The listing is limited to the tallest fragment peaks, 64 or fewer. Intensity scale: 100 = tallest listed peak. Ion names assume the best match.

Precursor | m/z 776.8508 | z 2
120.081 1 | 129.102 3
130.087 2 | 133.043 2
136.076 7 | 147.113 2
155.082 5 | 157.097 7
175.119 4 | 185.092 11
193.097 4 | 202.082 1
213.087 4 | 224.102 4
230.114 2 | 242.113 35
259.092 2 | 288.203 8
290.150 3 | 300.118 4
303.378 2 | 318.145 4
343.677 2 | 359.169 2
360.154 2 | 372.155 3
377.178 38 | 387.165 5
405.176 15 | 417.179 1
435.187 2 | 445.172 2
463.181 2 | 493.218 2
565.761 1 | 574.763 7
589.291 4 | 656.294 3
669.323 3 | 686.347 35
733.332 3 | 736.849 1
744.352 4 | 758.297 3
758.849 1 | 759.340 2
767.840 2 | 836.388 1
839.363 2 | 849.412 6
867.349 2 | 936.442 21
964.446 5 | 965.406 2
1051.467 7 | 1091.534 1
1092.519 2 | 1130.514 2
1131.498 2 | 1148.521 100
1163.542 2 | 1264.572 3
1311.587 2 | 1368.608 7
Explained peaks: 136.076 is immonium Y, 155.082 is int PG, 157.097 is a2, 175.119 is y1, 185.092 is b2, 213.087 is int PD, 224.102 is b3-H2O, 242.113 is b3, 300.118 is int PDS, 318.145 is int PGY, 387.165 is b4-H2O, 405.176 is b4, 463.181 is int YPDS, 565.761 is y10-H2O++, 574.763 is y10++, 589.291 is y5, 656.294 is y11++, 669.323 is y6-NH3, 686.347 is y6, 733.332 is y13++, 767.840 is parent-H2O++, 849.412 is y7, 867.349 is b8, 936.442 is y8, 1051.467 is y9, 1130.514 is y10-H2O, 1131.498 is y10-NH3, 1148.521 is y10, 1311.587 is y11, 1368.608 is y12
Putative IDs:
  SPGYPDSYPPDTTR, very strong
Mods: none
Elemental formula: C68H97N17O25
Precursor mass error: +1.9 ppm
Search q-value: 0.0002
Measured neutral mass: 1551.687 Da

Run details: Cleavage enzyme: trypsin. The fragments were produced by HCD.